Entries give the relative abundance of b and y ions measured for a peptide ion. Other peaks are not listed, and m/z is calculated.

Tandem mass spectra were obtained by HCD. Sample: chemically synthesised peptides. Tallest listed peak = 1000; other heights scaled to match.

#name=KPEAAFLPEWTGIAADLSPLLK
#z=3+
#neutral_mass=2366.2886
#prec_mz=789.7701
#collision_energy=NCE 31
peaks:
147.113[94] [y1];
226.155[23] [b2];
260.197[93] [y2];
373.281[23] [y3];
426.235[42] [b4];
427.742[25] [b8^2];
470.334[500] [y4];
492.263[28] [b9^2];
497.272[146] [b5];
520.821[29] [y10^2];
557.366[273] [y5];
585.303[54] [b10^2];
635.827[63] [b11^2];
644.340[82] [b6];
664.338[131] [b12^2];
670.450[219] [y6];
720.880[40] [b13^2];
756.398[35] [b14^2];
757.417[281] [y14^2];
757.424[281] [b7];
785.477[429] [y7];
805.943[39] [y15^2];
856.514[760] [y8];
927.551[1000] [y9];
983.520[268] [b9];
1040.635[128] [y10];
1054.557[41] [b20^2];
1097.656[415] [y11];
1169.599[109] [b10];
1198.704[131] [y12];
1270.647[39] [b11];
1327.668[177] [b12]

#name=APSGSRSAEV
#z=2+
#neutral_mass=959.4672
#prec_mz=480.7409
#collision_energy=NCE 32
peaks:
118.086[58] [y1];
169.097[117] [b2];
247.129[7] [y2];
256.129[18] [b3];
313.151[6] [b4];
322.162[15] [b7^2];
357.680[7] [b8^2];
396.696[3] [y8^2];
422.201[24] [b9^2];
445.222[590] [y9^2];
556.284[7] [b6];
561.299[12] [y5];
643.316[25] [b7];
648.331[44] [y6];
705.353[263] [y7];
714.353[28] [b8];
792.385[1000] [y8];
843.396[59] [b9];
889.437[98] [y9]

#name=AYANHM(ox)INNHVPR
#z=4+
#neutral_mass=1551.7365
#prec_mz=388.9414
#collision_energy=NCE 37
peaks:
175.119[597] [y1];
208.119[71] [y5^3];
235.108[68] [b2];
254.653[192] [y4^2];
272.172[1000] [y2];
371.240[512] [y3];
420.188[42] [b4];
508.299[190] [y4];
622.342[105] [y5];
736.385[157] [y6];
849.469[83] [y7]

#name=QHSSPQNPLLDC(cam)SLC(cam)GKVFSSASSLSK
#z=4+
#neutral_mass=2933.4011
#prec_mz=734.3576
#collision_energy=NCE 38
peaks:
147.113[551] [y1];
234.145[944] [y2];
266.125[333] [b2];
333.154[163] [b6^2];
347.229[275] [y3];
353.157[164] [b3];
390.175[540] [b7^2];
434.261[270] [y4];
438.702[256] [b8^2];
440.189[588] [b4];
521.293[395] [y5];
537.242[296] [b5];
592.330[187] [y6];
665.300[631] [b6];
679.362[533] [y7];
766.394[561] [y8];
779.343[1000] [b7];
789.372[134] [b14^2];
859.416[339] [y16^2];
913.463[693] [y9];
916.930[389] [y17^2];
973.471[329] [y18^2];
989.480[177] [b9];
1012.531[480] [y10];
1197.647[348] [y12];
1357.678[268] [y13]

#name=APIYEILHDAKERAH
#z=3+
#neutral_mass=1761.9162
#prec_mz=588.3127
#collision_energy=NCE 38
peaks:
156.077[611] [y1];
169.097[794] [b2];
227.114[110] [y2];
282.181[112] [b3];
320.680[30] [y5^2];
356.198[87] [y6^2];
383.215[177] [y3];
413.712[278] [y7^2];
445.245[27] [b4];
482.241[793] [y8^2];
512.258[210] [y4];
538.783[440] [y9^2];
595.325[328] [y10^2];
640.353[214] [y5];
659.847[308] [y11^2];
687.371[19] [b6];
711.390[728] [y6];
741.378[977] [y12^2];
797.920[366] [y13^2];
826.417[1000] [y7];
846.447[49] [y14^2];
963.476[774] [y8];
1076.560[355] [y9];
1189.644[103] [y10];
1318.686[41] [y11]

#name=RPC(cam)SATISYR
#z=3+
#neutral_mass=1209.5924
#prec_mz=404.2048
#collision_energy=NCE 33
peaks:
175.119[998] [y1];
207.600[87] [b3^2];
254.161[109] [b2];
337.158[57] [b6^2];
338.182[130] [y2];
414.192[77] [b3];
425.214[1000] [y3];
501.224[281] [b4];
538.298[419] [y4];
572.261[355] [b5];
639.346[243] [y5];
673.309[209] [b6];
710.383[30] [y6]

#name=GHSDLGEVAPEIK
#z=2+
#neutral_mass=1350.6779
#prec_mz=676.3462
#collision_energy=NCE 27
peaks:
147.113[129] [y1];
195.088[1000] [b2];
260.197[272] [y2];
282.120[209] [b3];
389.239[20] [y3];
397.147[194] [b4];
433.704[16] [b9^2];
482.230[103] [b10^2];
486.292[594] [y4];
510.231[274] [b5];
546.751[14] [b11^2];
557.329[213] [y5];
567.252[66] [b6];
603.293[9] [b12^2];
647.836[127] [y12^2];
656.398[133] [y6];
696.295[118] [b7];
785.440[62] [y7];
795.363[140] [b8];
842.462[377] [y8];
866.400[299] [b9];
955.546[122] [y9];
963.453[7] [b10];
1070.573[185] [y10];
1092.496[111] [b11];
1157.605[572] [y11];
1205.580[40] [b12]

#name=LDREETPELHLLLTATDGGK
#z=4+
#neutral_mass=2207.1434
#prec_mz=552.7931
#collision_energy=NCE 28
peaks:
147.113[119] [y1];
229.118[41] [b2];
239.119[90] [y5^2];
261.156[308] [y3];
274.637[47] [y6^2];
322.156[102] [b5^2];
325.161[94] [y7^2];
372.680[279] [b6^2];
376.183[282] [y4];
445.230[81] [b11^3];
477.230[655] [y5];
488.940[392] [y14^3];
548.267[796] [y6];
554.302[85] [b14^3];
563.317[73] [y11^2];
610.799[342] [b10^2];
619.859[90] [y12^2];
643.305[265] [b5];
649.315[490] [y7];
650.006[54] [b17^3];
660.685[53] [y18^3];
667.341[476] [b11^2];
684.380[56] [y13^2];
699.027[250] [y19^3];
723.883[1000] [b12^2];
732.906[974] [y14^2];
744.352[439] [b6];
762.399[215] [y8];
780.425[379] [b13^2];
783.430[61] [y15^2];
830.949[113] [b14^2];
875.483[108] [y9];
988.567[54] [y10]

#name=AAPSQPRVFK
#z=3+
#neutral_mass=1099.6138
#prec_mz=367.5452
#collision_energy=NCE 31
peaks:
143.081[322] [b2];
147.113[149] [y1];
240.134[111] [b3];
294.181[77] [y2];
323.705[58] [y5^2];
387.735[17] [y6^2];
431.251[227] [y7^2];
479.777[182] [y8^2];
549.351[21] [y4];
552.278[48] [b6];
646.404[1000] [y5];
774.462[229] [y6];
861.494[843] [y7]

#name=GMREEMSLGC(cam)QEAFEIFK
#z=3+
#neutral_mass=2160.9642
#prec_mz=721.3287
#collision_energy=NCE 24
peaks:
147.113[537] [y1];
294.181[461] [y2];
407.265[219] [y3];
467.710[248] [b8^2];
506.261[258] [y8^2];
536.308[298] [y4];
586.276[537] [y9^2];
614.787[182] [y10^2];
640.265[117] [b11^2];
683.376[700] [y5];
704.786[300] [b12^2];
734.296[327] [b6];
754.413[732] [y6];
821.328[447] [b7];
883.456[1000] [y7];
934.412[904] [b8];
991.434[599] [b9];
1011.515[679] [y8];
1151.464[230] [b10];
1171.545[205] [y9];
1228.567[573] [y10]

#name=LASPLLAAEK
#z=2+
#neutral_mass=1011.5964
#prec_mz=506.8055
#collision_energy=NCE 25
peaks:
147.113[27] [y1];
185.128[687] [b2];
272.160[314] [b3];
276.155[15] [y2];
322.703[19] [y6^2];
347.193[45] [y3];
369.213[6] [b4];
371.229[556] [y7^2];
414.745[1000] [y8^2];
418.230[110] [y4];
450.263[5] [y9^2];
482.297[28] [b5];
531.314[164] [y5];
644.398[138] [y6];
666.419[4] [b7];
737.456[1] [b8];
741.451[710] [y7];
828.483[936] [y8];
866.498[4] [b9];
899.520[260] [y9]

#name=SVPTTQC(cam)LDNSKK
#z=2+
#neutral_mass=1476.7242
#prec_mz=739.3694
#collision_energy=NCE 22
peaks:
147.113[7] [y1];
187.108[24] [b2];
275.208[2] [y2];
284.160[2] [b3];
362.240[2] [y3];
476.283[17] [y4];
547.269[7] [y9^2];
591.310[7] [y5];
597.793[4] [y10^2];
646.319[1000] [y11^2];
695.853[6] [y12^2];
704.394[4] [y6];
864.424[14] [y7];
992.483[10] [y8];
1002.456[6] [b9];
1093.531[10] [y9];
1194.578[7] [y10];
1291.631[48] [y11]

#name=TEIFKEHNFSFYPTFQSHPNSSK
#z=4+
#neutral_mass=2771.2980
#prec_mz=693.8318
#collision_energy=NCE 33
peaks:
147.113[154] [y1];
231.098[1000] [b2];
234.145[70] [y2];
321.177[42] [y3];
344.182[159] [b3];
410.535[41] [y11^3];
443.227[51] [b7^2];
491.250[41] [b4];
500.248[242] [b8^2];
516.249[194] [y9^2];
532.273[646] [y5];
566.773[160] [y10^2];
573.783[65] [b9^2];
615.299[985] [y11^2];
617.299[71] [b10^2];
669.331[118] [y6];
690.833[72] [b11^2];
696.831[235] [y12^2];
748.388[64] [b6];
756.363[324] [y7];
761.359[54] [y19^3];
772.364[78] [b12^2];
810.382[115] [y20^3];
848.077[67] [y21^3];
884.422[171] [y8];
885.446[129] [b7];
887.415[50] [y15^2];
1031.490[237] [y9];
1132.538[171] [y10];
1229.591[392] [y11];
1392.654[47] [y12]